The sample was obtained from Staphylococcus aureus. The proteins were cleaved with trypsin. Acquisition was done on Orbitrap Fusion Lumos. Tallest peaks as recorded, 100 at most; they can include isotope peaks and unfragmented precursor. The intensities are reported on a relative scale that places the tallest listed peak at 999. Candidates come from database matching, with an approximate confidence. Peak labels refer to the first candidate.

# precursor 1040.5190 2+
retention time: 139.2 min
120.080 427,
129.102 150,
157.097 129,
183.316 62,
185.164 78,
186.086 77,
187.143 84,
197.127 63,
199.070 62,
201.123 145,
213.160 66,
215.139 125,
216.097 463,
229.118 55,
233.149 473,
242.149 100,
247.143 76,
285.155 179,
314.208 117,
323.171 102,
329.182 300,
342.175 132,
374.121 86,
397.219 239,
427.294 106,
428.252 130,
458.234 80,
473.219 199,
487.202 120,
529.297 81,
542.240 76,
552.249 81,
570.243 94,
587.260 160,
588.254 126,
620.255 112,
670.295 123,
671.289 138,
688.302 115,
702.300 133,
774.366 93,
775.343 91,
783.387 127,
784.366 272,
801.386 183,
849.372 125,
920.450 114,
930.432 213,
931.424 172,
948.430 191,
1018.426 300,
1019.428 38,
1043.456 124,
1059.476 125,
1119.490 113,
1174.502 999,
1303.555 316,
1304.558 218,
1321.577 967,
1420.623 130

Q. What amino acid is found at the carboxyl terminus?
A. That is leucine or isoleucine (L/I).

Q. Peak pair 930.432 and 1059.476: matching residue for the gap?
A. The distance between the peaks is 129.044, which fits the residue mass of glutamate (E), 129.043.

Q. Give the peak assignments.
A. Imm-F at 120.080; a2 at 129.102; b2 at 157.097; internal LV-CO at 185.164; internal QG at 186.086; internal VT at 201.123; internal LV at 213.160; y2-H2O at 215.139; internal NT at 216.097; y2 at 233.149; internal QL at 242.149; internal FV at 247.143; b3 at 285.155; y3-H2O at 314.208; internal NTL at 329.182; b4 at 342.175; internal EED at 374.121; y4-H2O at 427.294; internal VSQL at 428.252; b5 at 473.219; internal LEED at 487.202; b6 at 587.260; b7-H2O at 670.295; b7-NH3 at 671.289; b7 at 688.302; b8-H2O at 783.387; b8-NH3 at 784.366; b8 at 801.386; b9 at 930.432; b10 at 1059.476; b11 at 1174.502; b12-H2O at 1303.555; b12-H2O M+1 at 1304.558; b12 at 1321.577; b13 at 1420.623

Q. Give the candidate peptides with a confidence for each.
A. GVQGMNTLEEDFVSQLVTL
ID confidence: almost certain, 99%

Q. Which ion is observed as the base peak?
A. The peak at m/z 1174.502 is assigned to b11, which represents the first 11 residues (GVQGMNTLEED), charge 1+.

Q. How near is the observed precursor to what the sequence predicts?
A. theoretical_mz=1040.5170; error=+1.9 ppm.

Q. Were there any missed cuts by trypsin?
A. The peptide contains none.